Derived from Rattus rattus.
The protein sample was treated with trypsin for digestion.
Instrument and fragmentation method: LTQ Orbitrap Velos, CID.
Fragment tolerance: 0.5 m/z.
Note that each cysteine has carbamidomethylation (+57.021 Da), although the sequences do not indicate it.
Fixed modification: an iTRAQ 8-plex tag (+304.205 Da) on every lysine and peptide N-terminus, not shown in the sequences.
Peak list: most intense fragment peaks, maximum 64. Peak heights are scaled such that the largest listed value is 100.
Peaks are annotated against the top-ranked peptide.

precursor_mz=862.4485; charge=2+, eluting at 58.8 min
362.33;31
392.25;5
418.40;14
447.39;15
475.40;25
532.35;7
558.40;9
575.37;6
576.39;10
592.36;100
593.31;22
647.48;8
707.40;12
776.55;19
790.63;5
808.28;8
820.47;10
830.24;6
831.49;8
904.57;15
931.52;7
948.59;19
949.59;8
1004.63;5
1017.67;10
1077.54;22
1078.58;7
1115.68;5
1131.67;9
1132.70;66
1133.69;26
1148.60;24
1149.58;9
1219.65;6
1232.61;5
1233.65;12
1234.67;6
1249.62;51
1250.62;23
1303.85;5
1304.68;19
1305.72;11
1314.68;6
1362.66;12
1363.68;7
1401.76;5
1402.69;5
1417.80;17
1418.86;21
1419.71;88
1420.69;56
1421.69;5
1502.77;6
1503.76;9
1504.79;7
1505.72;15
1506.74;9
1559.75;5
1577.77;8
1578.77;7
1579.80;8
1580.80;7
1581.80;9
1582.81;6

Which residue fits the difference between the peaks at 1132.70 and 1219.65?
The gap is 86.95, which matches serine (S), residue mass 87.03.

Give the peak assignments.
y3 +GCR: 392.25
y5 +SL: 592.36
y6 +D: 707.40
y7 +L: 820.47
y8 +Q: 948.59
y9 +E: 1077.54
y10 +A: 1148.60
y11 +T: 1249.62
y12 +I: 1362.66
b1 +G: 362.33
b2 +I: 475.40
b3 +T: 576.39
b4 +A: 647.48
b5 +E: 776.55
b6 +Q: 904.57
b7 +L: 1017.67
b8 +D: 1132.70
b9 +S: 1219.65
y5-NH3: 575.37
y8-NH3: 931.52
y10-NH3: 1131.67
y11-NH3: 1232.61
b3-H2O: 558.40
b8-NH3: 1115.68
b10-H2O: 1314.68
a2: 447.39
y5 iso1: 593.31
y8 iso1: 949.59
y9 iso1: 1078.58
b8 iso1: 1133.69
y10 iso1: 1149.58
y11 iso1: 1250.62
y12 iso1: 1363.68

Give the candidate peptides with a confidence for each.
{"GITAEQLDSLGCR": 0.99}